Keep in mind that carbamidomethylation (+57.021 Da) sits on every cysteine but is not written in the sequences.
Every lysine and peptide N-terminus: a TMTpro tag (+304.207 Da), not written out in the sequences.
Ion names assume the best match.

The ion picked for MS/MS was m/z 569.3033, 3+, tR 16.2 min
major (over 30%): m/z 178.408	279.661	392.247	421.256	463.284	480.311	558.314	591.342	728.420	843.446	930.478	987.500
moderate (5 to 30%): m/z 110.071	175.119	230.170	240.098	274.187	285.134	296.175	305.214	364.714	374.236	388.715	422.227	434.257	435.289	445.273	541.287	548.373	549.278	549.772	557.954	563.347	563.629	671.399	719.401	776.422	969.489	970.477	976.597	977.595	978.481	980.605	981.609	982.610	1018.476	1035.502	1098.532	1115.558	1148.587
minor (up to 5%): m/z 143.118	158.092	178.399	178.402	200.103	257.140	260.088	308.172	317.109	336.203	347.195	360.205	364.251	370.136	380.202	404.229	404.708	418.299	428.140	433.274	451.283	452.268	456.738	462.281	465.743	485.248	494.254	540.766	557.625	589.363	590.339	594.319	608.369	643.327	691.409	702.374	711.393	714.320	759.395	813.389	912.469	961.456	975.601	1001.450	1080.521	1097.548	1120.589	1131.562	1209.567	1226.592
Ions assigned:
175.119  y1 +R
274.187  y2 +V
421.256  y3 +F
558.314  y4 +H
279.661  y4²⁺
671.399  y5 +L
336.203  y5²⁺
728.420  y6 +G
364.714  y6²⁺
843.446  y7 +D
422.227  y7²⁺
930.478  y8 +S
465.743  y8²⁺
987.500  y9 +G
494.254  y9²⁺
1115.558  y10 +Q
392.247  b1 +S
463.284  b2 +A
591.342  b3 +Q
719.401  b4 +Q
776.422  b5 +G
978.481  b7 +SD
1035.502  b8 +G
1148.587  b9 +L
643.327  b10²⁺ +H
158.092  y1-NH3
404.229  y3-NH3
541.287  y4-NH3
711.393  y6-NH3
912.469  y8-H2O
456.738  y8-H2O²⁺
969.489  y9-H2O
970.477  y9-NH3
485.248  y9-H2O²⁺
1097.548  y10-H2O
1098.532  y10-NH3
549.278  y10-H2O²⁺
549.772  y10-NH3²⁺
1226.592  y11-NH3
445.273  b2-H2O
702.374  b4-NH3
759.395  b5-NH3
961.456  b7-NH3
1018.476  b8-NH3
1131.562  b9-NH3
364.251  a1
435.289  a2
563.347  a3
691.409  a4
1120.589  a9
563.629  precursor-NH3³⁺
200.103  int. AQ
257.140  int. HF-CO
260.088  int. GSD
285.134  int. HF
308.172  int. GLH
317.109  int. GSDG
110.071  immonium H
305.214  whole tag
Suggested sequence: SAQQGSDGLHFVR, 99%
PTMs: only the fixed ones; Chemical formula: C67[13C]7H117N21[15N]2O23; Precursor mass error: +0.7 ppm; Matched intensity: 74%; Source protein: WD repeat-containing protein 62 (WDR62, O43379); Protein's organism: Homo sapiens; Observed mass: 1704.888 Da; Order not fixed by the main ion series: none

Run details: Sample organism: Homo sapiens. The protease here was trypsin. The peptide ions were fragmented by HCD; the mass spectrometer was Orbitrap Fusion Lumos.